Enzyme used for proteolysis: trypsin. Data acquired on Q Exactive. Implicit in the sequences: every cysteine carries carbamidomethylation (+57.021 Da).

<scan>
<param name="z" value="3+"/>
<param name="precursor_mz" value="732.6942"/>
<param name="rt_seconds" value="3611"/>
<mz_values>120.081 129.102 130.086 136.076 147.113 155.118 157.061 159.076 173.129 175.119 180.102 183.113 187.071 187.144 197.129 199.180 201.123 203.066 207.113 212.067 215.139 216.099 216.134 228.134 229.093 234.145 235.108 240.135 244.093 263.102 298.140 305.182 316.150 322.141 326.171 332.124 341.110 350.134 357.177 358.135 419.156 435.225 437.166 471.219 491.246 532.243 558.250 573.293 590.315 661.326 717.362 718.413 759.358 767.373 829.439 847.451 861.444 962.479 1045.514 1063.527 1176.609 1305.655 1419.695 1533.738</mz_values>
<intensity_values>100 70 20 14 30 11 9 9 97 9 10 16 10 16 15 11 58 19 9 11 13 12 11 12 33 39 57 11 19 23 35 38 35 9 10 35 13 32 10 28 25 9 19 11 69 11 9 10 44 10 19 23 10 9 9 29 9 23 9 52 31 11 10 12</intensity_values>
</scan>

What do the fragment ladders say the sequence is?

For precursor m/z 732.6942 and charge 3+: neutral mass 2195.061 Da.

y ladder from the C-terminus, baseline water + proton = 19.018:
y1 147.113: +128.095 = K
y2 234.145: +87.032 = S
y3 305.182: +71.037 = A
y? 491.246: +186.064 = a gap that may be W, or A + D, or E + G (this step gives no order)
y? 590.315: +99.069 = V
y? 718.413: +128.098 = K
y? 847.451: +129.038 = E
y? 962.479: +115.028 = D
y? 1063.527: +101.048 = T
y? 1176.609: +113.082 = L/I
y? 1305.655: +129.046 = E
y? 1419.695: +114.040 = N
y? 1533.738: +114.043 = N
Last y ion to MH+: 662.33 = residues left unassigned

b series, reading in from the N-terminus, initial value a proton (1.007):
b2 201.123: +200.116 = a gap that may be L/I + S, or T + V (this step gives no order)
b3 316.150: +115.027 = D

Between the cleavages of b 316.150 and y 1533.738, by the precursor mass: 347.19 = residues left unassigned

The steps fix <gap 200.116>D<gap 347.19>NNELTDEKV<gap 186.064>ASK, where a mass stands for residues that they leave open. Leu and Ile weigh the same, so both are written L.

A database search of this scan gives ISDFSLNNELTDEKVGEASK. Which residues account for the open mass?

200.116 = IS (calculated 200.116)
347.19 = FSL (calculated 347.185)
186.064 = GE (calculated 186.064)
The peptide's calculated mass is 2195.059 Da.

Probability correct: 0.99
Assigned peaks:
ion	m/z
immonium F	120.081
y1-H2O	129.102
y1-NH3	130.086
y1	147.113
internal AS	159.076
a2	173.129
b2-H2O	183.113
internal GE	187.071
internal LT-CO	187.144
internal LT-H2O	197.129
b2	201.123
internal SD	203.066
internal FS-CO	207.113
internal LT	215.139
internal NE-CO	216.099
y2-H2O	216.134
internal LN	228.134
internal NN	229.093
y2	234.145
internal FS	235.108
internal NE	244.093
internal DF	263.102
b3-H2O	298.140
y3	305.182
b3	316.150
internal SDF-H2O	332.124
internal SDF	350.134
internal NEL	357.177
internal NNE	358.135
internal SDFS	437.166
internal LNNE	471.219
y5	491.246
b5-H2O	532.243
y6-NH3	573.293
y6	590.315
y7	718.413
y14^2	767.373
y8-H2O	829.439
y8	847.451
y9	962.479
y10-H2O	1045.514
y10	1063.527
y11	1176.609
y12	1305.655
y13	1419.695
y14	1533.738